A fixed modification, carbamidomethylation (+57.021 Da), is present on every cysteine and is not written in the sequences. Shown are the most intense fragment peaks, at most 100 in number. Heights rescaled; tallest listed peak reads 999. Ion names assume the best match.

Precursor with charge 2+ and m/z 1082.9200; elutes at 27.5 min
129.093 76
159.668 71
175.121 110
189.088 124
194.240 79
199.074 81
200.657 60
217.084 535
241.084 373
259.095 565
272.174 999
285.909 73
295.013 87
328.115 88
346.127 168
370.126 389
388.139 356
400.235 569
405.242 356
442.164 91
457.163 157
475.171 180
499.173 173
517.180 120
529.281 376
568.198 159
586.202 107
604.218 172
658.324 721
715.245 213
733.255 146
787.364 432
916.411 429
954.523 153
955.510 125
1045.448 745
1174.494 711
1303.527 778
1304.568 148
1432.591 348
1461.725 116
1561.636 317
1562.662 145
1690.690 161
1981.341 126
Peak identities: 175.121 [y1 +R], 272.174 [y2 +P], 400.235 [y3 +Q], 529.281 [y4 +E], 658.324 [y5 +E], 787.364 [y6 +E], 916.411 [y7 +E], 1045.448 [y8 +E], 1174.494 [y9 +E], 1303.527 [y10 +E], 1432.591 [y11 +E], 1561.636 [y12 +E], 1690.690 [y13 +E], 217.084 [b2 +SE], 346.127 [b3 +E], 475.171 [b4 +E], 604.218 [b5 +E], 733.255 [b6 +E], 199.074 [b2-H2O], 328.115 [b3-H2O], 457.163 [b4-H2O], 586.202 [b5-H2O], 715.245 [b6-H2O], 189.088 [a2], 241.084 [int. EE-H2O], 259.095 [int. EE], 370.126 [int. EEE-H2O], 388.139 [int. EEE], 517.180 [int. EEEE]
Sequence: SEEEEEEEEEEEEEQPR
Reliability: secure
Modifications: none
Intensity explained: 84%
Bond coverage: 15 of 16
Protein's organism: Homo sapiens
Order not fixed by the main ion series: S1-E2

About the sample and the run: Sample source (organism): Homo sapiens. The protease here was trypsin. The spectra were recorded with HCD fragmentation.